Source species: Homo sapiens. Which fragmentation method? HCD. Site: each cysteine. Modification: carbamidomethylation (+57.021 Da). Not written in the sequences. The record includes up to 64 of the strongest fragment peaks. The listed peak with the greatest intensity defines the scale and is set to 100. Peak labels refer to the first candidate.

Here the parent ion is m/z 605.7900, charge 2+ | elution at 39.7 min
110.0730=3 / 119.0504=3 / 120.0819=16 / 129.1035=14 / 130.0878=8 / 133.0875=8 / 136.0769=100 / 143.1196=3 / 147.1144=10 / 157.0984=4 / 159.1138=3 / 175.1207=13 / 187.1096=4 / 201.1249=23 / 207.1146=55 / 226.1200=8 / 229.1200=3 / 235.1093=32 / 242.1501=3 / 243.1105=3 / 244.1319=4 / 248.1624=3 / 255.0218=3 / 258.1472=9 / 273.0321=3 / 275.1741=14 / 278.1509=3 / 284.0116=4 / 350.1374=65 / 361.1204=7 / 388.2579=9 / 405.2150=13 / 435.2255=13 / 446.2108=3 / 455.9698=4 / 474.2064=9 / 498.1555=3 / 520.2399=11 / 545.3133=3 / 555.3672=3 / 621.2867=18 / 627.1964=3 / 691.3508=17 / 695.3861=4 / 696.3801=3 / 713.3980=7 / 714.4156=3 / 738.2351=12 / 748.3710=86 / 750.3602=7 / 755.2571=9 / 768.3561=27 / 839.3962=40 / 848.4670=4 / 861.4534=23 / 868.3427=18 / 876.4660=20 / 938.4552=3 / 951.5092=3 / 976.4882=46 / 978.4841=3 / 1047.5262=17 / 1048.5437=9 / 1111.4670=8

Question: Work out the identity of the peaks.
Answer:
y1+ +K: 147.1144
y2+ +Q: 275.1741
y3+ +I: 388.2579
y6+ +GMD: 691.3508
y7+ +G: 748.3710
y8+ +I: 861.4534
y9+ +D: 976.4882
y10+ +A: 1047.5262
b2+ +YA: 235.1093
b3+ +D: 350.1374
b5+ +IG: 520.2399
y1-H2O+: 129.1035
y1-NH3+: 130.0878
y2-NH3+: 258.1472
a2+: 207.1146
internal DI-CO: 201.1249
internal DI: 229.1200
internal IQ: 242.1501
internal GGMD: 361.1204
Imm-Y: 136.0769

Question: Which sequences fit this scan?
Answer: YADIGGMDIQK [strong]

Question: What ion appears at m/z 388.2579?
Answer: The signal at m/z 388.2579 corresponds to y3+, namely the last 3 residues (IQK), charge 1+.

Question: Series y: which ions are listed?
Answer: y1, y2, y3, y6, y7, y8, y9 and y10.